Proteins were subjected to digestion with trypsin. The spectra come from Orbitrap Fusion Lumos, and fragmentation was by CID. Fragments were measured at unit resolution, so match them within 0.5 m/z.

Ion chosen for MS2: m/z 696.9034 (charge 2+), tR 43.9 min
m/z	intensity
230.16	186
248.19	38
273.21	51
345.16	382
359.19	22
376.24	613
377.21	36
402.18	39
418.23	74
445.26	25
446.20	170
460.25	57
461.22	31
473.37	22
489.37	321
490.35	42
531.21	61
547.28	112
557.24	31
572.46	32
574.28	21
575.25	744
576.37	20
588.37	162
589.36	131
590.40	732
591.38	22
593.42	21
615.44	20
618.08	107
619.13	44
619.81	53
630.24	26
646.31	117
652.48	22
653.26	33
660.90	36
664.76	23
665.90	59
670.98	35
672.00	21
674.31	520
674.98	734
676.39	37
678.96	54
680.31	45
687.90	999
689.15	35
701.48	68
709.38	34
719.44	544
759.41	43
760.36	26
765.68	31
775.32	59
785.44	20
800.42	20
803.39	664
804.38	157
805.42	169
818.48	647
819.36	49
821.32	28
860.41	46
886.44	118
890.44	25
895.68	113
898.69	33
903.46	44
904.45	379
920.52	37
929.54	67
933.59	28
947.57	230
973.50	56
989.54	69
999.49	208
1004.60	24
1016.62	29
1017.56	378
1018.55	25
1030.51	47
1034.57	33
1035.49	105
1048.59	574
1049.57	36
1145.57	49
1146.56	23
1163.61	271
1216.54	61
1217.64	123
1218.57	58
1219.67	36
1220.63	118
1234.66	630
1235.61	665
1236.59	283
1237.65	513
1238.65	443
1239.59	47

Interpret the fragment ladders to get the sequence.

The precursor's neutral mass is 1391.792 Da, given m/z 696.9034 and charge 2+.

y series read C-terminus first; origin at water plus a proton (19.018):
y1 376.24: +357.22 = K(+229.16)
y2 489.37: +113.13 = L/I
y3 590.40: +101.03 = T
y4 719.44: +129.04 = E
y5 818.48: +99.04 = V
y6 947.57: +129.09 = E
y7 1048.59: +101.02 = T
The gap from the last y ion to the whole peptide (MH+) is 344.21, which corresponds to D with the terminal +229.16

b ladder, read from the N-terminal end, beginning with a proton (1.007):
b1 345.16: +344.15 = D with the terminal +229.16
b2 446.20: +101.04 = T
b3 575.25: +129.05 = E
b4 674.31: +99.06 = V
b5 803.39: +129.08 = E
b6 904.45: +101.06 = T
b7 1017.56: +113.11 = L/I
MH+ less water exceeds the last b ion by 357.23, corresponding to K(+229.16)

Sequence matched: (tmt)-DTEVETLK(tmt) (theoretical mass 1391.791 Da). The steps do not tell L from I, so the letters chosen there are not shown by the ladders.

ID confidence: 99%
Interpreted peaks:
m/z 345.16: b1
m/z 359.19: y1-NH3
m/z 376.24: y1
m/z 377.21: y1 isotope
m/z 418.23: a2
m/z 446.20: b2
m/z 489.37: y2
m/z 490.35: y2 isotope
m/z 547.28: a3
m/z 557.24: b3-H2O
m/z 572.46: y3-H2O
m/z 575.25: b3
m/z 576.37: b3 isotope
m/z 590.40: y3
m/z 591.38: y3 isotope
m/z 646.31: a4
m/z 674.31: b4
m/z 687.90: parent-H2O 2+
m/z 701.48: y4-H2O
m/z 719.44: y4
m/z 785.44: b5-H2O
m/z 800.42: y5-H2O
m/z 803.39: b5
m/z 804.38: b5 isotope
m/z 818.48: y5
m/z 819.36: y5 isotope
m/z 886.44: b6-H2O
m/z 904.45: b6
m/z 929.54: y6-H2O
m/z 947.57: y6
m/z 989.54: a7
m/z 999.49: b7-H2O
m/z 1017.56: b7
m/z 1018.55: b7 isotope
m/z 1030.51: y7-H2O
m/z 1048.59: y7
m/z 1049.57: y7 isotope